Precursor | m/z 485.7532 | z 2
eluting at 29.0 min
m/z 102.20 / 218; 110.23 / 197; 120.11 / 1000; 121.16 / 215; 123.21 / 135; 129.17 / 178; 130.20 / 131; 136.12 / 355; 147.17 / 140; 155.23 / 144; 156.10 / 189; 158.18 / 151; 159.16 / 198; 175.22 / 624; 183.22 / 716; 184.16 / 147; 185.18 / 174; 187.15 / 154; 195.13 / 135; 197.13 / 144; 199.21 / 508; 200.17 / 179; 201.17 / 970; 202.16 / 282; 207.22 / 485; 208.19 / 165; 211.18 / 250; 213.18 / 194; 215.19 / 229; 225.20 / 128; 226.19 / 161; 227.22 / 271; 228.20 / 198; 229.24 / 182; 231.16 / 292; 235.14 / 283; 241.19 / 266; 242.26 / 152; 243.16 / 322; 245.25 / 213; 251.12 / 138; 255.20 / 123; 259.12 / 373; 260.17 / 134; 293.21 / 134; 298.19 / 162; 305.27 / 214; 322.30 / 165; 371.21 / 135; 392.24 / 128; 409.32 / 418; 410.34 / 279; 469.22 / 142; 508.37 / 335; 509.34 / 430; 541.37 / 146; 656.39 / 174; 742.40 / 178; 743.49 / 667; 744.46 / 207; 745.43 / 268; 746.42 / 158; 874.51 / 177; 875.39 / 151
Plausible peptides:
#1 EVSFVSFR, probability 95%
Mods: none
Calculated mass: 969.4920 Da
Precursor mass error: -0.1 ppm
Organism: Apis mellifera
Measured neutral mass: 969.492 Da
Order not shown by the fragments: E1-V2, S3-F4
Annotation: 120.11 = F immonium, 201.17 = a2, 175.22 = y1, 409.32 = y3, 508.37 = y4, 211.18 = b2-H2O, 102.20 = a1, 305.27 = y2-NH3, 742.40 = y6, 322.30 = y2, 298.19 = b3-H2O, 158.18 = y1-NH3, 392.24 = y3-NH3

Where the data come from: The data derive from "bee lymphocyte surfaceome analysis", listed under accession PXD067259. Species sampled: Apis mellifera. The sample: material: hemocytes; extract: cell-surface tryptic shaving peptides. For digestion, trypsin was used. Instrument: Orbitrap Exploris 240; fragmentation: HCD. Fragment tolerance: 0.5 m/z.